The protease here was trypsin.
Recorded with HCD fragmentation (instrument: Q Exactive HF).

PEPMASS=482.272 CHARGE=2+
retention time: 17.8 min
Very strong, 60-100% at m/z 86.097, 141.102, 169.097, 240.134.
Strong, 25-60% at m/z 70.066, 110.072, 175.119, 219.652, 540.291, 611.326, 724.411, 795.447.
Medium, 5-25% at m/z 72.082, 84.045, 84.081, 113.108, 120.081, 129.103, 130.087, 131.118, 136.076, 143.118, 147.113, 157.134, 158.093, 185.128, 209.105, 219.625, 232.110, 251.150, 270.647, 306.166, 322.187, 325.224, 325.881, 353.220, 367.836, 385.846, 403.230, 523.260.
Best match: [Delta:H(2)C(2)]-AAALAHLDR (85%)
Calculated mass: 962.5298 Da | Explained intensity: 78%
Peak annotations: y1 (175.119), y3 (403.230), y4 (540.291), y4²⁺ (270.647), y5 (611.326), y5²⁺ (306.166), y6 (724.411), y7 (795.447), b2 (169.097), b3 (240.134), b4 (353.220), y1-NH3 (158.093), y4-NH3 (523.260), a1 (70.066), a2 (141.102), a4 (325.224), internal AL-CO (157.134), internal AL (185.128), internal AH (209.105), internal HL (251.150), internal LAH (322.187), imm(L/I) (86.097), imm(H) (110.072)